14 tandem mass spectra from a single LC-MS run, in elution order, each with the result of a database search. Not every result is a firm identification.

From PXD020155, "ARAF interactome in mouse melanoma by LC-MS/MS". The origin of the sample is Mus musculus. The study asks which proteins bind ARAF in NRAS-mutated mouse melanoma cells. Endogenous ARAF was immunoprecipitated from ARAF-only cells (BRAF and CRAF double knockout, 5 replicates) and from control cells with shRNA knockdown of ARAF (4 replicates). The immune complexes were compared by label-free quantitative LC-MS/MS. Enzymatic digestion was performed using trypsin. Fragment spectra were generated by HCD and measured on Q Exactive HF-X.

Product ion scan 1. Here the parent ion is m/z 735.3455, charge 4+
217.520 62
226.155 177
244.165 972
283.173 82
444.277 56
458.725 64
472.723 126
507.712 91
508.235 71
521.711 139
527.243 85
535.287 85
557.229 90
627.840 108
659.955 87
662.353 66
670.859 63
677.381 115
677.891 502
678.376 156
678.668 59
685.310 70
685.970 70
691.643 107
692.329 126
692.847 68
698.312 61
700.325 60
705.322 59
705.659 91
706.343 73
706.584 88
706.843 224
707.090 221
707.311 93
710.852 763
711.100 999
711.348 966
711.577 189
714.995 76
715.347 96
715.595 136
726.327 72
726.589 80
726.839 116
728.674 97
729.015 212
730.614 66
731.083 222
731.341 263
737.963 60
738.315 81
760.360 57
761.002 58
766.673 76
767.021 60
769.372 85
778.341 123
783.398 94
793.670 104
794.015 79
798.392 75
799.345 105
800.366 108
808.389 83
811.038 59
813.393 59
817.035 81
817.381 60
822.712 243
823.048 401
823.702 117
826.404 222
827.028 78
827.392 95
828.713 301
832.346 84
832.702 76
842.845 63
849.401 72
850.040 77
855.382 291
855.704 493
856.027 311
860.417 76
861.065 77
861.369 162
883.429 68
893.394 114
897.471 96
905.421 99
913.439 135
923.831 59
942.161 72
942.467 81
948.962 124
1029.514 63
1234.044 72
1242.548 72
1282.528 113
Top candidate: RSVS[+79.9663]HGSNHAQNAEEQRNEPSVSIPK - doubtful, 35% / RS[+79.9663]VSHGSNHAQNAEEQRNEPSVSIPK - doubtful, 20% / RSVSHGS[+79.9663]NHAQNAEEQRNEPSVSIPK - doubtful, 20%
The fragments leave the site open.
Peak annotations (top candidate): y2-H2O at 226.155, y2 at 244.165, y4 at 444.277, b9-H3PO4++ at 472.723, b10-H3PO4++ at 508.235, b9++ at 521.711, b10++ at 557.229, y11++ at 627.840, y18+++ at 678.668, precursor-H3PO4++++ at 710.852, precursor-H3PO4++++ isotope at 711.100, precursor-H3PO4++++ 2nd isotope at 711.348, precursor-NH3++++ at 731.083, b19+++ at 737.963, y14-H2O++ at 783.398, b21+++ at 799.345, b22+++ at 832.346, b15++ at 842.845, b23+++ at 861.369, y16++ at 913.439, y17++ at 948.962, b23-H3PO4++ at 1242.548, b23-H2O++ at 1282.528

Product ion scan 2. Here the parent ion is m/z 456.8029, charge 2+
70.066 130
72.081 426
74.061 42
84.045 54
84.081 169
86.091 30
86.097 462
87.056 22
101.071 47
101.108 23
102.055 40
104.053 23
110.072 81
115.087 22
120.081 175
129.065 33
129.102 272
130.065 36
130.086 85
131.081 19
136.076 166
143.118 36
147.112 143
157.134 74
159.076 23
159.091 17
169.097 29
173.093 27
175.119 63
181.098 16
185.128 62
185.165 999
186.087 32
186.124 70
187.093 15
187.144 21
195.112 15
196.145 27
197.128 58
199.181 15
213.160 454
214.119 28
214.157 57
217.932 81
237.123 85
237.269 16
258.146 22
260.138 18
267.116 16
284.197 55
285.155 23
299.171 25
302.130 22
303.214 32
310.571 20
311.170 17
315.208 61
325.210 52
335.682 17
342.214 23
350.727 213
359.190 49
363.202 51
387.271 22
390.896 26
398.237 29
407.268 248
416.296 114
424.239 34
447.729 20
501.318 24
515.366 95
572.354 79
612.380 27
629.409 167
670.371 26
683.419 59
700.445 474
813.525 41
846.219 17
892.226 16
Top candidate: VLANVIRK - confident, 99%
Peak annotations: V immonium at 72.081, K-NH3 immonium at 84.081, L/I immonium at 86.097, N immonium at 87.056, K immonium at 101.108, y1-H2O at 129.102, y1-NH3 at 130.086, y1 at 147.112, internal LA-CO at 157.134, internal LA at 185.128, a2 at 185.165, internal AN at 186.087, internal NV-CO at 186.124, b2 at 213.160, internal NV at 214.119, b3 at 284.197, internal ANV at 285.155, internal LAN at 299.171, y2 at 303.214, y5++ at 315.208, y6-NH3++ at 342.214, y6++ at 350.727, b4 at 398.237, y7++ at 407.268, y3 at 416.296, y4 at 515.366, y5-NH3 at 612.380, y5 at 629.409, y6-NH3 at 683.419, y6 at 700.445, y7 at 813.525

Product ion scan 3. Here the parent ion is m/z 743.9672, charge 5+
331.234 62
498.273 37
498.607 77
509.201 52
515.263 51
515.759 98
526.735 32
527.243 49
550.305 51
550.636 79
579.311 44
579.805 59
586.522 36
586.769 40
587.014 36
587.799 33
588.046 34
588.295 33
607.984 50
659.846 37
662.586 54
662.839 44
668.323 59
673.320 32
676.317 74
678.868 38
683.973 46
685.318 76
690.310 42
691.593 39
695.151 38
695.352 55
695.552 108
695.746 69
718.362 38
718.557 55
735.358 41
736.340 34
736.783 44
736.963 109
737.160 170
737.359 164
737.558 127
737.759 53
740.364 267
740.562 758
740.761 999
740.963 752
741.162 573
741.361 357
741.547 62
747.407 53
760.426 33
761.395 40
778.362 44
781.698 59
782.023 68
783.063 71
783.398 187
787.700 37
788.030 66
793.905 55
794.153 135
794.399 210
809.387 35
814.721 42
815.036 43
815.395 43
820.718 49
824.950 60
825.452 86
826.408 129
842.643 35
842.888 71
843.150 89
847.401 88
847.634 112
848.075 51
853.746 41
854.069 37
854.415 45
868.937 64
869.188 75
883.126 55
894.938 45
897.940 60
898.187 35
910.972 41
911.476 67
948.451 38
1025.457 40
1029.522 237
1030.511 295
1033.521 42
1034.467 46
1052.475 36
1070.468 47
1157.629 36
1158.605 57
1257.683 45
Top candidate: EDGNKPGKEDGNKPGKEDGNGVHVVKPGDTVN[+0.9840]DIAK - leaning, 70%
Peak annotations: y3 at 331.234, y14+++ at 498.607, y10++ at 515.759, b10-H2O++ at 526.735, y16+++ at 550.636, y11++ at 579.805, b13-H2O++ at 676.317, y13++ at 678.868, b13++ at 685.318, precursor-H2O^5 at 740.364, precursor-NH3^5 at 740.562, precursor-NH3^5 isotope at 740.761, precursor-NH3^5 2nd isotope at 740.963, precursor-NH3^5 3rd isotope at 741.162, y14++ at 747.407, y7 at 761.395, y23+++ at 783.063, y23+++ isotope at 783.398, b8-NH3 at 809.387, y16++ at 825.452, b8 at 826.408, y18++ at 910.972, y18++ isotope at 911.476, b18++ at 948.451, b20-NH3++ at 1025.457, y10 at 1030.511, b10-H2O at 1052.475, b10 at 1070.468, y11 at 1158.605, y12 at 1257.683

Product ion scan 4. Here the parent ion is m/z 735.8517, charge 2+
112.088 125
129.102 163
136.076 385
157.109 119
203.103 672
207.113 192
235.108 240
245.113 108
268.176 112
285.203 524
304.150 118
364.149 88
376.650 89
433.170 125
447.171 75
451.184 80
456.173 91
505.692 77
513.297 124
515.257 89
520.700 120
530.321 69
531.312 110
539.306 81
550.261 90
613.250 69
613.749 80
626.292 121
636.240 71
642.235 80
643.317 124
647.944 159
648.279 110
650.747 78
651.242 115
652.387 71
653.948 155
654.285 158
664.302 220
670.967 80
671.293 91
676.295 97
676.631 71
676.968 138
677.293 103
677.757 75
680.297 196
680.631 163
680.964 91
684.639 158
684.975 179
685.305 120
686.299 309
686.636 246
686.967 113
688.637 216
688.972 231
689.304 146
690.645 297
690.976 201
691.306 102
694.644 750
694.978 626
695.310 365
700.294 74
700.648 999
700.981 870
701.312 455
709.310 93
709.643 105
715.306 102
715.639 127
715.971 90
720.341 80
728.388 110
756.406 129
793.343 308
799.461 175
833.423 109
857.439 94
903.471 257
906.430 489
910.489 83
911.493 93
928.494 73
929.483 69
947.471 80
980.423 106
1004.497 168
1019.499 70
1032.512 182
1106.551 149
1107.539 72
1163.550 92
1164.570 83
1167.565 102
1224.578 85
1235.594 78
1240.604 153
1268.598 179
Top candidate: YAESILENGSSSGR with an M+1 precursor - fairly confident, 85%
Peak annotations: R-NH3 immonium at 112.088, Y immonium at 136.076, y1-H2O at 157.109, a2 at 207.113, b2 at 235.108, b3 at 364.149, b4-H2O at 433.170, b4 at 451.184, y6 at 550.261, y7 at 664.302, y8 at 793.343, y9 at 906.430, y10 at 1019.499, y11 at 1106.551, y12 at 1235.594

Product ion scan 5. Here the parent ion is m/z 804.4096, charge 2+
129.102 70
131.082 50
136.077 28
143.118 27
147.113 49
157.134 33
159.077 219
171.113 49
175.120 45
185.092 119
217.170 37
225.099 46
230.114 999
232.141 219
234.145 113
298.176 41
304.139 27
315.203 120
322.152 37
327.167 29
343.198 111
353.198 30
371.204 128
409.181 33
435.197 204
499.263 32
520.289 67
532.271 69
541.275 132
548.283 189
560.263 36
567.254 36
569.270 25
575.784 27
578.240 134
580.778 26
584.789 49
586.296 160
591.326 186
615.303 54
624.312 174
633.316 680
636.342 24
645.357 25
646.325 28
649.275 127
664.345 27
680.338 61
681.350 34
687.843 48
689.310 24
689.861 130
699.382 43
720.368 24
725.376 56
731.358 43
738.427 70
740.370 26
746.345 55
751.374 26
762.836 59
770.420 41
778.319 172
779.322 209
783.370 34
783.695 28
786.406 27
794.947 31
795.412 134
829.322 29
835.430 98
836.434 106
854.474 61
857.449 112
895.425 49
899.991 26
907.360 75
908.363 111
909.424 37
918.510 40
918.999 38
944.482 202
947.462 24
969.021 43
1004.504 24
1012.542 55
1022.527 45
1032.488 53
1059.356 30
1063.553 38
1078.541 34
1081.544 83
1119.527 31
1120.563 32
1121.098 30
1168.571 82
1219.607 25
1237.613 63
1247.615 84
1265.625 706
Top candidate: SAALPSHSSAISQHSK - confident, 99%
Peak annotations: y1-H2O at 129.102, a2 at 131.082, y1 at 147.113, b2 at 159.077, internal PS at 185.092, internal SH at 225.099, b3 at 230.114, y2 at 234.145, internal LPS at 298.176, internal PSH-H2O at 304.139, a4 at 315.203, internal PSH at 322.152, b4 at 343.198, y3 at 371.204, internal PSHS at 409.181, y4 at 499.263, y10-H2O++ at 532.271, y10++ at 541.275, internal PSHSSA at 567.254, y5-NH3 at 569.270, y11-H2O++ at 575.784, y11++ at 584.789, y5 at 586.296, y12-H2O++ at 624.312, y12++ at 633.316, b7 at 664.345, y13-NH3++ at 681.350, b14++ at 687.843, y13++ at 689.861, y6 at 699.382, y14++ at 725.376, b15++ at 731.358, b8 at 751.374, y7 at 770.420, precursor-H2O++ at 795.412, y8 at 857.449, y9 at 944.482, b11 at 1022.527, y10 at 1081.544, y11 at 1168.571, b13-H2O at 1219.607, b13 at 1237.613, y12-H2O at 1247.615, y12 at 1265.625

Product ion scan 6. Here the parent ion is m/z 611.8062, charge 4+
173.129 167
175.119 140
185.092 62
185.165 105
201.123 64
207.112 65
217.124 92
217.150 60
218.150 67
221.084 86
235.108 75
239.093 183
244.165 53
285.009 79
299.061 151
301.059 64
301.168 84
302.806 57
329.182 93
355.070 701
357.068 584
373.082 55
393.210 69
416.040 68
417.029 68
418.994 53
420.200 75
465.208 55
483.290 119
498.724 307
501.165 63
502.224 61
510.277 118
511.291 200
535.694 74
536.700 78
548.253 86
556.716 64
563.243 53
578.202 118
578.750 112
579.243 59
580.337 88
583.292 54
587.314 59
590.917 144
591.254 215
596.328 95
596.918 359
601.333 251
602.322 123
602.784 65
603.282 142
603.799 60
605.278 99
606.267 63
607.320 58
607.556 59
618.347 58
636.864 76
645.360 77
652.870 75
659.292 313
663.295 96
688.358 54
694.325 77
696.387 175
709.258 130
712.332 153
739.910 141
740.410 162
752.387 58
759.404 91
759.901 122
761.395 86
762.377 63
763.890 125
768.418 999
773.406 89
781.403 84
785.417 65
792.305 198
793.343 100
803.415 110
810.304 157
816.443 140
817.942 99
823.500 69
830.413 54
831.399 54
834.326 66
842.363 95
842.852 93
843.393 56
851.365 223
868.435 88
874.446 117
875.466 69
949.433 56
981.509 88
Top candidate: RVNS[+79.9663]GDTVGSSLLRHPSPELSR - fairly confident, 90%
Peak annotations: y1 at 175.119, y5++ at 301.168, y7++ at 393.210, precursor-H3PO4++++ at 587.314, y10++ at 596.328, y5 at 601.333, precursor-NH3++++ at 607.556, y11++ at 652.870, y6 at 688.358, y12++ at 696.387, b6 at 709.258, b7-H3PO4 at 712.332, y13++ at 739.910, y13++ isotope at 740.410, y14-H2O++ at 759.404, y14-NH3++ at 759.901, y14++ at 768.418, b15-H3PO4++ at 781.403, y7 at 785.417, b7-H2O at 792.305, b7 at 810.304, y15++ at 817.942, b15++ at 830.413, b9-H3PO4 at 868.435

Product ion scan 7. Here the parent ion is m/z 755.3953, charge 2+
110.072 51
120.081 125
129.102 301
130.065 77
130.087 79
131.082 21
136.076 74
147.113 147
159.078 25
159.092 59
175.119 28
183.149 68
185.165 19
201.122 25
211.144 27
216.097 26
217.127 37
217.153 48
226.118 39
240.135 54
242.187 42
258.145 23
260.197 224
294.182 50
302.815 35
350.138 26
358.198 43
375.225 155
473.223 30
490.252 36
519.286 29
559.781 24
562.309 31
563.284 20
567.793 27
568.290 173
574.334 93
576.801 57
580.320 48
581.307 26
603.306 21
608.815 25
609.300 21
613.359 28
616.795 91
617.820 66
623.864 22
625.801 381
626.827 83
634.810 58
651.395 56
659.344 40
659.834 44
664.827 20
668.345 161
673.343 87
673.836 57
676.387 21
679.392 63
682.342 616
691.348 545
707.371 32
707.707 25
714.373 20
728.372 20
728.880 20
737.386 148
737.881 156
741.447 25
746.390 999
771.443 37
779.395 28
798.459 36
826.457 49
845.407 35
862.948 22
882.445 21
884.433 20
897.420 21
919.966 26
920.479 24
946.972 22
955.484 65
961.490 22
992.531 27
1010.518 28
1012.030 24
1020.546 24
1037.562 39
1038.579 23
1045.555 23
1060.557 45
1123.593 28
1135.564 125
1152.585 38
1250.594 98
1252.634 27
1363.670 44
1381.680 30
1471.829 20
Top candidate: not identified

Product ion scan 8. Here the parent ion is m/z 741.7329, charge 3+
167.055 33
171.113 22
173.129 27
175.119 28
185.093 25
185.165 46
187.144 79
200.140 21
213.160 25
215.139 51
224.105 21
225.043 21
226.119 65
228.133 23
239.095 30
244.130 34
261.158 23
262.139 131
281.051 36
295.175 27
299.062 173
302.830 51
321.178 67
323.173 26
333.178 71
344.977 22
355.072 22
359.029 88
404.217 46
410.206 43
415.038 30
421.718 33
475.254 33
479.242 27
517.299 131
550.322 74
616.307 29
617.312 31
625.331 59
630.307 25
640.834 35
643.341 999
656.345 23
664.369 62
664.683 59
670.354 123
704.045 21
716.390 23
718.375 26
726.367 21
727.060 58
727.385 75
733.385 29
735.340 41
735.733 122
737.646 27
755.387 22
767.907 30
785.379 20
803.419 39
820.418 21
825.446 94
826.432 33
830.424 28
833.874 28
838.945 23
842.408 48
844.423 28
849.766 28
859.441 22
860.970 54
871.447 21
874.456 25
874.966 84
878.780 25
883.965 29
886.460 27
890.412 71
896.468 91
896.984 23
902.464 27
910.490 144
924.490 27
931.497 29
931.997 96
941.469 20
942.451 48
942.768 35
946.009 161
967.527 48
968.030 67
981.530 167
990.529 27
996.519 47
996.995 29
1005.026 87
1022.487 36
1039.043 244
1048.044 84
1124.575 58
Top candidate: LTPQGQRDLDRIAGQVAAAN[+0.9840]K - confident, 98%
Peak annotations: a2 at 187.144, b2 at 215.139, y2-H2O at 244.130, y2 at 262.139, y3 at 333.178, y4 at 404.217, y5 at 475.254, y11++ at 550.322, b6 at 625.331, b11++ at 640.834, y13++ at 664.369, y19+++ at 670.354, precursor-H2O+++ at 735.733, b15++ at 825.446, y9 at 830.424, b16++ at 874.966, y17-NH3++ at 883.965, b8 at 896.468, b17++ at 910.490, b18++ at 946.009, b19++ at 981.530, y19-NH3++ at 996.519, y19++ at 1005.026, b20++ at 1039.043, b10 at 1124.575

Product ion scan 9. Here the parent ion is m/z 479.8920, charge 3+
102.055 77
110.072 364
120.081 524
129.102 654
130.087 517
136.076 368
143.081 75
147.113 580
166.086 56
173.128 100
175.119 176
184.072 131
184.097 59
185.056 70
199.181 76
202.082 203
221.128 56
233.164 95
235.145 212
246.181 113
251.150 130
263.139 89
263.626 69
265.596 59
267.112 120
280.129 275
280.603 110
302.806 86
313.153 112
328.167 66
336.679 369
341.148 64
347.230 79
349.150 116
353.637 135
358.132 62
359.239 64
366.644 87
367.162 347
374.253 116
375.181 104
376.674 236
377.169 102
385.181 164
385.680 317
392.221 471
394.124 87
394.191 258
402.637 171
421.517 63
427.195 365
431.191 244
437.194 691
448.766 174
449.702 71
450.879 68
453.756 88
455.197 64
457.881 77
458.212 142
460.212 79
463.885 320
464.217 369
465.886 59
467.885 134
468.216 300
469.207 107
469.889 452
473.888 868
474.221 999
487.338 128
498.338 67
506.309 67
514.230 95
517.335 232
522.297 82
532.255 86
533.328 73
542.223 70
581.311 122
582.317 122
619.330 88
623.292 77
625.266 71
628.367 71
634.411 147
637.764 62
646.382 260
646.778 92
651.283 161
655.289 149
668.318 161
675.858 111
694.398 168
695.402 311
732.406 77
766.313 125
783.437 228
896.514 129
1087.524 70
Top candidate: SMRFEDFLARK, carrying a calcium ion in place of two protons (+37.947 Da) at an undetermined site - fairly confident, 90%
Peak annotations: E immonium at 102.055, F immonium at 120.081, y1-H2O at 129.102, y1-NH3 at 130.087, y1 at 147.113, y3 at 374.253, b3 at 375.181, y6-H2O++ at 385.181, y6-NH3++ at 385.680, b6-NH3++ at 394.124, y6++ at 394.191, b6++ at 402.637, y7-H2O++ at 449.702, y10+++ at 450.879, precursor-H2O+++ at 473.888, precursor-NH3+++ at 474.221, y4 at 487.338, y8++ at 532.255, y5 at 634.411, b10-NH3++ at 637.764, b5 at 651.283

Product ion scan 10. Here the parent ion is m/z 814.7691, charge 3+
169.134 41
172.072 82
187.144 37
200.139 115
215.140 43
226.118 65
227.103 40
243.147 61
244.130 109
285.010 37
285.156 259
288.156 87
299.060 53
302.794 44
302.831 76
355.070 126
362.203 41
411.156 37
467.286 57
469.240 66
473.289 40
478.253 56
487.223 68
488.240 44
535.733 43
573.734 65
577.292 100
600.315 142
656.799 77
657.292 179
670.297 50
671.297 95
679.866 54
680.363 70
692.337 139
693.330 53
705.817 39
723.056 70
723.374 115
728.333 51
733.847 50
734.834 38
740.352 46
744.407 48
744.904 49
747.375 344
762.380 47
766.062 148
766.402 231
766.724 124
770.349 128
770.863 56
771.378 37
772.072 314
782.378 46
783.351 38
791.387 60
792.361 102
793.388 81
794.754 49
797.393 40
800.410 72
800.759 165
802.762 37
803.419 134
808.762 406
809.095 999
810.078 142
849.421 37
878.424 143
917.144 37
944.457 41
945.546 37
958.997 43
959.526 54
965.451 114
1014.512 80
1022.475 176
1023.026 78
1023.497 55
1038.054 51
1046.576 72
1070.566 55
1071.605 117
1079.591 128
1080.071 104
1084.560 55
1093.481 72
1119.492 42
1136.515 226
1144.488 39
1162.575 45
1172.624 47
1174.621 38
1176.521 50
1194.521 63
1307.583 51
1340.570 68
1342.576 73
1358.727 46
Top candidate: NGLIQSLKDDPSQSTNVLGEAKK - tentative, 40%
Peak annotations: b2 at 172.072, b3 at 285.156, y13++ at 679.866, y13++ isotope at 680.363, b14-NH3++ at 733.847, precursor-H2O+++ at 808.762, precursor-NH3+++ at 809.095, y18++ at 958.997, y19-NH3++ at 1014.512, y19++ at 1023.026, y10 at 1046.576, y20-H2O++ at 1070.566, b10 at 1084.560, y13 at 1358.727

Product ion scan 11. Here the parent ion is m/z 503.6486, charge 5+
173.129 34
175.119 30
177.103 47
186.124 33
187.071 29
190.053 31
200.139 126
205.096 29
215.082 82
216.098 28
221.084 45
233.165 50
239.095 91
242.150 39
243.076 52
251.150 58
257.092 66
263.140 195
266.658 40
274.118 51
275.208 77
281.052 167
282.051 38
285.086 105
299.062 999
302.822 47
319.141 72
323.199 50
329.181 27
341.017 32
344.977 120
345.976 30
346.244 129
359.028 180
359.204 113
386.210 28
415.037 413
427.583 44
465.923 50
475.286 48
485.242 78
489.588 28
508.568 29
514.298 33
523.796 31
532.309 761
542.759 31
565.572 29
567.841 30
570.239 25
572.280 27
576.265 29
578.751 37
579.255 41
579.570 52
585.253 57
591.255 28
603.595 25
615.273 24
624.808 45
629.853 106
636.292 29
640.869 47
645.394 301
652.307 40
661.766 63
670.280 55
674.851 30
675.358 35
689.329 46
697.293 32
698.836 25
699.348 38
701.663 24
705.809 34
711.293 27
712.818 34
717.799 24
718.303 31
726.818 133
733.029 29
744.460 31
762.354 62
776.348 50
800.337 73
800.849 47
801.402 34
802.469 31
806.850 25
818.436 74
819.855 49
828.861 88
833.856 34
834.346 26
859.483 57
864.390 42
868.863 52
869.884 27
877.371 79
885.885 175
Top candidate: NGFIQSLKDDPSQSTNVLGEAKK with a calcium ion in place of two protons (+37.947 Da); the site is not settled - fairly confident, 90%
Peak annotations: y5++ at 266.658, y2 at 275.208, b3 at 319.141, y6++ at 323.199, internal IQS at 329.181, y3 at 346.244, y4 at 475.286, y5-H2O at 514.298, y10++ at 523.796, y5 at 532.309, b10-NH3++ at 570.239, b10++ at 578.751, b10++ isotope at 579.255, internal PSQSTN at 615.273, y6 at 645.394, y7 at 744.460, b15-H2O++ at 819.855, b15++ at 828.861, b16-NH3++ at 877.371, b16++ at 885.885

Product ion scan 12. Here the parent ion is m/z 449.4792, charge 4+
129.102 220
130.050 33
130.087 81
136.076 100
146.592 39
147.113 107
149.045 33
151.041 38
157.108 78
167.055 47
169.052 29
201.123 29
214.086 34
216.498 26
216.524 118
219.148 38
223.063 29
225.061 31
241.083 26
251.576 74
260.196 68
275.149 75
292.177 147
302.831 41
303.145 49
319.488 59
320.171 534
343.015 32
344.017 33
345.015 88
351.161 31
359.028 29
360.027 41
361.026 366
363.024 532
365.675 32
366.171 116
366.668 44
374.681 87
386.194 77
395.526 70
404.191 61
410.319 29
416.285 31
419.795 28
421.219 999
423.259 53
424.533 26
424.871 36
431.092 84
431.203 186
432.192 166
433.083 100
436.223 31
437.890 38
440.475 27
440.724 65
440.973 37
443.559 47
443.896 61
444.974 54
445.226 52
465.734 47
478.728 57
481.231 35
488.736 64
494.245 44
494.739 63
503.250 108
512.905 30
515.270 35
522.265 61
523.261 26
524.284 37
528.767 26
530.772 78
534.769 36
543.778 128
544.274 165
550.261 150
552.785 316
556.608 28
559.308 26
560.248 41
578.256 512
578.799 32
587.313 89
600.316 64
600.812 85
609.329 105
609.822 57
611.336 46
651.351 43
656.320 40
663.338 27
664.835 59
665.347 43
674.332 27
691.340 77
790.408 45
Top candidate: unknown

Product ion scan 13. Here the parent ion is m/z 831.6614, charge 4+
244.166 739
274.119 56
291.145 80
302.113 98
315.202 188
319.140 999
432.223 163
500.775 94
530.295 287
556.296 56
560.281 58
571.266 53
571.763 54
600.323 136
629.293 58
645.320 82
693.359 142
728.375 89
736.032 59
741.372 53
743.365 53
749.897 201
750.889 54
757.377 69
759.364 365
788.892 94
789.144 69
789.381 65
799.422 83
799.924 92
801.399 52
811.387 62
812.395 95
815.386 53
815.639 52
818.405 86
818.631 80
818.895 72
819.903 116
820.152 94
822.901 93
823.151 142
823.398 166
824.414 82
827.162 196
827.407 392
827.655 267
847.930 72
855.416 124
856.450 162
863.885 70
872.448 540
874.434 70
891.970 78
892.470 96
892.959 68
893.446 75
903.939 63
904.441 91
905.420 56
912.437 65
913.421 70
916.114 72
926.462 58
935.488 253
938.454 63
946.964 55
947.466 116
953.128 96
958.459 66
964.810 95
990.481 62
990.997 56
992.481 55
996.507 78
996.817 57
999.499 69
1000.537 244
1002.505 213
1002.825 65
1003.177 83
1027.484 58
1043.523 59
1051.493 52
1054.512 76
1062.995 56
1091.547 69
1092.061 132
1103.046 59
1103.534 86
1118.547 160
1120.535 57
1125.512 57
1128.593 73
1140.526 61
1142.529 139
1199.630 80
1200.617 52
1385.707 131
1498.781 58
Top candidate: NGFIQSLKDDPSQSANVLGEAQKLNDSQAPK with an aluminium ion in place of three protons (+23.958 Da) (unlocalised) - fairly confident, 90%
Peak annotations: y2 at 244.166, a3 at 291.145, b3-NH3 at 302.113, y3 at 315.202, b3 at 319.140, b4 at 432.223, y9++ at 500.775, y5 at 530.295, y10-NH3++ at 556.296, b5 at 560.281, b10++ at 571.763, y11++ at 600.323, b6-H2O at 629.293, y6 at 645.320, y13++ at 693.359, y14-NH3++ at 741.372, b7-NH3 at 743.365, y14++ at 749.897, y7 at 759.364, y29++++ at 788.892, y29++++ isotope at 789.144, y15++ at 799.422, y15++ isotope at 799.924, precursor-H2O++++ at 827.162, precursor-NH3++++ at 827.407, precursor-NH3++++ isotope at 827.655, y16-NH3++ at 847.930, y24+++ at 855.416, y16++ at 856.450, b16++ at 863.885, y8 at 872.448, y17++ at 891.970, y17++ isotope at 892.470, b17++ at 913.421, y18++ at 935.488, y27+++ at 964.810, y19-NH3++ at 990.997, y9 at 1000.537, y28+++ at 1002.505, b29+++ at 1027.484, b20++ at 1062.995, y21++ at 1091.547, y10 at 1128.593, y11 at 1199.630, y13 at 1385.707, y14 at 1498.781

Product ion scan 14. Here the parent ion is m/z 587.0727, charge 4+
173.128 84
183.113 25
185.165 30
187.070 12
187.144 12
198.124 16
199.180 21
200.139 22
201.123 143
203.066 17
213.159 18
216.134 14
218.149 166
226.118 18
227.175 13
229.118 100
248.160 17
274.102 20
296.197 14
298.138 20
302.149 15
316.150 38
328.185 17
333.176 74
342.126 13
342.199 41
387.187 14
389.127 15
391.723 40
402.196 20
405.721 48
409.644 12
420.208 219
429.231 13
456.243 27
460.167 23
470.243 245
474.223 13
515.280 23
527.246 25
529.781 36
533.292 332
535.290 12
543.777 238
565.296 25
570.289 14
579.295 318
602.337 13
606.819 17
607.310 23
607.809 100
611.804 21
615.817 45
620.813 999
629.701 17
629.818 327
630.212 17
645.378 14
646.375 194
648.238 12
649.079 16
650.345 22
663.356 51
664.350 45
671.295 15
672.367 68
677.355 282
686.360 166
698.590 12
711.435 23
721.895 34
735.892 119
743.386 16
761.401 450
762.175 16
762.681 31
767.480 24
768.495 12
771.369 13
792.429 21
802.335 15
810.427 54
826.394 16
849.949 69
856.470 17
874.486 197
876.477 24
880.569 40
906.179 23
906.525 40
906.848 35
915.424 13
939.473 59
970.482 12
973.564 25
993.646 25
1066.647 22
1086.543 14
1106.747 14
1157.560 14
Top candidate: LARFNAHEFATLVIDILSDAK with an M+1 precursor - confident, 99%
Peak annotations: internal LV-CO at 185.165, internal DA at 187.070, internal IL-CO at 199.180, y2-H2O at 200.139, y2-NH3 at 201.123, internal SD at 203.066, internal LV at 213.159, y2 at 218.149, internal IL at 227.175, internal ID at 229.118, internal SDA at 274.102, y3-NH3 at 316.150, b6-H2O++ at 328.185, y3 at 333.176, internal IDI at 342.199, internal LSDA at 387.187, y4-H2O at 402.196, b7++ at 405.721, y4 at 420.208, y8-NH3++ at 429.231, b8++ at 470.243, y5-H2O at 515.280, y5 at 533.292, b9++ at 543.777, b10-H2O++ at 570.289, b10++ at 579.295, b5 at 602.337, b11-H2O++ at 620.813, b11++ at 629.818, y6 at 646.375, b12-H2O++ at 677.355, b12++ at 686.360, b13++ at 735.892, y7-H2O at 743.386, y7 at 761.401, b14++ at 792.429, b7 at 810.427, b15++ at 849.949, y8-H2O at 856.470, y8 at 874.486, b8 at 939.473, b9 at 1086.543